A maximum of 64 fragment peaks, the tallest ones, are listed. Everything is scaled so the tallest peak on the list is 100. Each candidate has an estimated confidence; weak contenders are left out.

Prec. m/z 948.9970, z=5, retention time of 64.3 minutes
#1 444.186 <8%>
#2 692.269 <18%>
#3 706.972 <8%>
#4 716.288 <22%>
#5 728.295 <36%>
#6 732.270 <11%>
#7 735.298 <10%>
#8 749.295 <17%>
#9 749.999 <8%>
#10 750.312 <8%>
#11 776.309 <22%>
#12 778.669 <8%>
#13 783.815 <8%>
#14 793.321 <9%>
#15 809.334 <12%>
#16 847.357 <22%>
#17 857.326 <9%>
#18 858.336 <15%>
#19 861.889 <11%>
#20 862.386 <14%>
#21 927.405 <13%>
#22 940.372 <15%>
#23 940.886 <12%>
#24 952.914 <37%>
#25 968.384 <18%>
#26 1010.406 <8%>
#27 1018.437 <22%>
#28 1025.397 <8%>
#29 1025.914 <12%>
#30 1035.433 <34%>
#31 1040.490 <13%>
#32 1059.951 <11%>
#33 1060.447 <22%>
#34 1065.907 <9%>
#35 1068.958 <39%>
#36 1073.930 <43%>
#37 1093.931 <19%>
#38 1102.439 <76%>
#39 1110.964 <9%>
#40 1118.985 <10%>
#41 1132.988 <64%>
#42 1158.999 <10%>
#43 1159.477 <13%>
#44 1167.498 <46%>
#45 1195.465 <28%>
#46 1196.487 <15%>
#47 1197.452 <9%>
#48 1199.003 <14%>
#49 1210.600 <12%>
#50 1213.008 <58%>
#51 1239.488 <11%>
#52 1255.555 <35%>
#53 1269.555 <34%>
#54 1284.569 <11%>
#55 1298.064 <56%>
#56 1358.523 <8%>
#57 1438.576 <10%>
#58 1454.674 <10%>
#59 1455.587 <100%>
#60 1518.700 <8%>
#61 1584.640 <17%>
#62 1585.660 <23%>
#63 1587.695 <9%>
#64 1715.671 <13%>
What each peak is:
y(6)+: 776.309
y(7)+ +A: 847.357
y(9)+ +ST: 1035.433
y(10)+ +C[Carbamidomethyl]: 1195.465
y(11)+ +Y: 1358.523
y(12)+ +P: 1455.587
y(12)++: 728.295
y(13)+ +E: 1584.640
y(14)+ +M: 1715.671
y(14)++: 858.336
y(16)++ +GY: 968.384
y(17)++ +N: 1025.397
y(18)++ +P: 1073.930
y(18)+++: 716.288
y(19)++ +G: 1102.439
y(19)+++: 735.298
b(15)++: 952.914
b(16)++ +M: 1018.437
b(17)++ +T: 1068.958
b(18)++ +Q: 1132.988
b(19)++ +C[Carbamidomethyl]: 1213.008
b(20)++ +I: 1269.555
b(21)++ +G: 1298.064
y(12)-NH3+: 1438.576
y(13)-H2O++: 783.815
y(19)-NH3++: 1093.931
b(17)-H2O++: 1059.951
b(17)-NH3++: 1060.447
internal-PNGYME: 692.269
Peptide: LTTC[Carbamidomethyl]TGC[Carbamidomethyl]RTQC[Carbamidomethyl]RFFDMTQC[Carbamidomethyl]IGPNGYMEPYC[Carbamidomethyl]STAC[Carbamidomethyl]MNSHK (prob. 90%)
Monoisotopic mass: 4739.9333 Da
Mass error: +3.2 ppm
Matched intensity: 66%
Cleavages seen: 17 of 38
Species: Homo sapiens
Observed mass: 4739.949 Da
Order not shown by the fragments: L1-D15, G24-Y25, S31-T32, C34-K39

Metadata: The sample analysed here came from Homo sapiens. Recorded for this sample: strain: U2OS; treatment: hydroxyurea; time: 24 h; extract: His10-SUMO-2 conjugate purification (denaturing). The protease used was trypsin. Tandem mass spectra were obtained by HCD.